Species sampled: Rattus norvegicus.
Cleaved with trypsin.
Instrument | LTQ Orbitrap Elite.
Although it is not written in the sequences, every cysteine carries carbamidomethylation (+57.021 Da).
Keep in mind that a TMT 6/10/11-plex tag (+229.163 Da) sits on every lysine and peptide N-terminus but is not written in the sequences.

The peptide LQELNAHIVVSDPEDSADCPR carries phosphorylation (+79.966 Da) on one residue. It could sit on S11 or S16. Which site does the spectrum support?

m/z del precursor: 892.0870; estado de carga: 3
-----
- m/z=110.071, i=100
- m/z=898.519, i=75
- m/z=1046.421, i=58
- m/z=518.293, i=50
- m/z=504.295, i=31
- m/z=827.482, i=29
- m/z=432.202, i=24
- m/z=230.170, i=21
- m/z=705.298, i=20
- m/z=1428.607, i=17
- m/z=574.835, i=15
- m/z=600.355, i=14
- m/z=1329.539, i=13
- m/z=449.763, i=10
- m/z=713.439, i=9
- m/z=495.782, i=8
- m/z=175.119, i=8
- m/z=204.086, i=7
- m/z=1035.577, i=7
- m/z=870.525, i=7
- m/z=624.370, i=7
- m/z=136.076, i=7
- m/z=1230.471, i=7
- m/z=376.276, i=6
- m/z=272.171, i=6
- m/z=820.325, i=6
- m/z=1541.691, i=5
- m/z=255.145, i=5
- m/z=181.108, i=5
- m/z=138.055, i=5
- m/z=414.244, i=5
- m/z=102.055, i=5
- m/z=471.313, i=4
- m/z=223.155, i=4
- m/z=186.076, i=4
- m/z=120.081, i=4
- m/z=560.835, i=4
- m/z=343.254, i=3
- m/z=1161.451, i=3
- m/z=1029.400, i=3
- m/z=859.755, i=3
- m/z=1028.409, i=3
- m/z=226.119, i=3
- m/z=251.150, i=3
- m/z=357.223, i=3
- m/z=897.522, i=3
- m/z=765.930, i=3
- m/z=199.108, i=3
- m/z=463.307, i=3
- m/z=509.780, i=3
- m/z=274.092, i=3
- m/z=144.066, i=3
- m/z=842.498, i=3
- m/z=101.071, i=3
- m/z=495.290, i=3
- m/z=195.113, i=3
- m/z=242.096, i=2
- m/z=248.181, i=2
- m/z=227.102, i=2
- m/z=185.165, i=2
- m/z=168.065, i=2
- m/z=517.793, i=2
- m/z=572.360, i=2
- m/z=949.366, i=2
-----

y6 at 705.298, y9 at 1046.421 and y10 at 1161.451 can be matched with the modification on S11, but not with it on S16. It sits on S11: LQELNAHIVVS(+79.97)DPEDSADCPR.

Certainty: 0.99
Identified fragments: 110.07 = H immonium; 898.52 = b6; 1046.42 = y9; 518.29 = b7++; 827.48 = b5; 432.20 = y3; 230.17 = tag ion; 705.30 = y6; 1428.61 = y13-H3PO4; 574.84 = b8++; 600.36 = b3; 1329.54 = y12-H3PO4; 713.44 = b4; 175.12 = y1; 1035.58 = b7; 870.53 = a6; 624.37 = b9++; 1230.47 = y11-H3PO4; 272.17 = y2; 820.33 = y7; 1541.69 = y14-H3PO4; 255.15 = y2-NH3; 102.06 = E immonium; 471.31 = b2; 223.16 = internal HI-CO; 343.25 = b1; 1161.45 = y10; 1029.40 = y9-NH3; 1028.41 = y9-H2O; 251.15 = internal HI; 765.93 = b12-H3PO4++; 199.11 = internal PE-CO; 509.78 = b7-NH3++; 101.07 = Q immonium; 227.10 = internal PE; 572.36 = a3; 949.37 = y8